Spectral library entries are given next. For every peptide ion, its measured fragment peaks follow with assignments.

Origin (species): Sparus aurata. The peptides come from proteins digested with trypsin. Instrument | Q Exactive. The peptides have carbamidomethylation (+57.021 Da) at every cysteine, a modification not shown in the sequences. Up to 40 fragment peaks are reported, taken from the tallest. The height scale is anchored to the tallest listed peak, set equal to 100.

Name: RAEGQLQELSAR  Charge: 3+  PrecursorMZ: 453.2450
100.294 8
101.071 34 imm. Q
102.055 10 imm. E
113.071 12
119.239 8
127.221 8
129.065 17
129.102 23
130.086 12
147.113 15
157.133 28
158.092 15 y1-NH3
159.077 9 internal SA
171.937 9
175.119 33 y1
175.749 8
185.128 8
187.144 18
197.128 11
213.087 10
215.139 15
228.145 8 b2
241.081 10
316.160 11 y3-NH3
333.187 31 y3
357.187 16 b3
371.090 8
407.341 9
414.209 26 b4
431.236 45
444.245 11
446.271 47 y4
514.272 23 a5
542.267 100 b5
575.313 77 y5
627.357 34 a6
655.350 25 b6
686.342 40 y6-NH3
703.370 26 y6
720.337 13
Probability: 0.99